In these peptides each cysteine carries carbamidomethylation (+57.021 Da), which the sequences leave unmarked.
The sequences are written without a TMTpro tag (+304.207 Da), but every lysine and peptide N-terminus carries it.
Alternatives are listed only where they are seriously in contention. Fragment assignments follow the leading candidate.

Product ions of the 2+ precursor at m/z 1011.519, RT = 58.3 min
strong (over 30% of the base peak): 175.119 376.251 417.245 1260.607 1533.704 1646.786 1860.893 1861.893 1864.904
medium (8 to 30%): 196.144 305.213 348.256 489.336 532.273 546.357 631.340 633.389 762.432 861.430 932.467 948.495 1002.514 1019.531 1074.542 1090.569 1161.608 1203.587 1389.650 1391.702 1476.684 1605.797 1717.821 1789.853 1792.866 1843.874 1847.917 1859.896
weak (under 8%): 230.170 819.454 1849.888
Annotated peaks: 175.119 [y1 +R]; 417.245 [y3 +LE]; 532.273 [y4 +D]; 631.340 [y5 +V]; 861.430 [y7 +TE]; 932.467 [y8 +A]; 1074.542 [y10 +AA]; 1203.587 [y11 +E]; 1260.607 [y12 +G]; 1389.650 [y13 +E]; 1476.684 [y14 +S]; 1533.704 [y15 +G]; 1646.786 [y16 +L]; 376.251 [b1 +A]; 489.336 [b2 +L]; 546.357 [b3 +G]; 633.389 [b4 +S]; 762.432 [b5 +E]; 819.454 [b6 +G]; 948.495 [b7 +E]; 1019.531 [b8 +A]; 1090.569 [b9 +A]; 1161.608 [b10 +A]; 1391.702 [b12 +TE]; 1605.797 [b14 +VD]; 1847.917 [b16 +LE]; 348.256 [a1]; 1002.514 [parent-H2O++]; 305.213 [whole tag]
Peptide: ALGSEGEAAATEVDLER
Estimated confidence: 99%
Modified residues: only the fixed ones
Monoisotopic mass: 2021.0238 Da
Protein match: STE20-like serine/threonine-protein kinase (Slk, O54988)
Protein positions: 663-679

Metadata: Organism of origin: Mus musculus. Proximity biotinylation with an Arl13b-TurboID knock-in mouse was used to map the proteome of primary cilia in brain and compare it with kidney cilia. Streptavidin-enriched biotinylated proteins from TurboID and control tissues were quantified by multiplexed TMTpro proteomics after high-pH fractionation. Recorded for this sample: extract: streptavidin-enriched biotinylated proteins; fraction: fraction 1. Protease: trypsin. Acquired with HCD fragmentation.